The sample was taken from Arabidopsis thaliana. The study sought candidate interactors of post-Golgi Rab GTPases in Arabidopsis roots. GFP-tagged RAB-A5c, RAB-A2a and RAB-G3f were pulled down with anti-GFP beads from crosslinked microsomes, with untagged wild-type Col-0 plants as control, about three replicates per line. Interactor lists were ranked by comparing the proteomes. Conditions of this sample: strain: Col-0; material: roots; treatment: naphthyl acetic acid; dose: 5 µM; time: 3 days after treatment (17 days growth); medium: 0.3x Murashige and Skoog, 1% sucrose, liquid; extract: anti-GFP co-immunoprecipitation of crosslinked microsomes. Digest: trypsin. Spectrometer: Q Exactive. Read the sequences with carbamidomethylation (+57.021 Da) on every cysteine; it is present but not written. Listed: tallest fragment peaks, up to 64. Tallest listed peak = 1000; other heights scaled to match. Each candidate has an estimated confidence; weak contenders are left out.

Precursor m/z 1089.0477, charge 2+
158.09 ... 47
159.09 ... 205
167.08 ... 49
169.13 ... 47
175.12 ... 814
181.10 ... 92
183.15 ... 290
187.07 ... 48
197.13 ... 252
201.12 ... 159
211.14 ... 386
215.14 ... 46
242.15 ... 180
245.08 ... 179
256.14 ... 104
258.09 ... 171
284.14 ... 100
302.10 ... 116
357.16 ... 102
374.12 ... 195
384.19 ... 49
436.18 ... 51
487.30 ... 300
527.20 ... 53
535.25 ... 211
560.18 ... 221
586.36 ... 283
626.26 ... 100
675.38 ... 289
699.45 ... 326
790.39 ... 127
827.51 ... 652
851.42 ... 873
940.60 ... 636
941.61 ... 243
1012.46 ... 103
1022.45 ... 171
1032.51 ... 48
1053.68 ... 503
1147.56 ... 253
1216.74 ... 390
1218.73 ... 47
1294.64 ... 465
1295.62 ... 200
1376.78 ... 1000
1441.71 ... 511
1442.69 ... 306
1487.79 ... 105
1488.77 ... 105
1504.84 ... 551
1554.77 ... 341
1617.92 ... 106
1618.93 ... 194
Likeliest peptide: ADDEELQCYLLQLVQALR
Certainty: 0.99
Not ruled out: -
Molecular formula: C94H153N25O32S
Calculated monoisotopic mass: 2176.0834 Da
Mass error: -1.2 ppm
Share of listed intensity explained: 51%
Observed mass: 2176.081 Da
Ion assignments:
158.09  y1-NH3
175.12  y1
187.07  b2
242.15  internal LQ
245.08  internal DE
302.10  b3
374.12  internal DEE
487.30  y4
560.18  b5
586.36  y5
699.45  y6
827.51  y7
940.60  y8
1053.68  y9
1216.74  y10
1376.78  y11
1487.79  y12-NH3
1504.84  y12
1617.92  y13
1618.93  y13 13C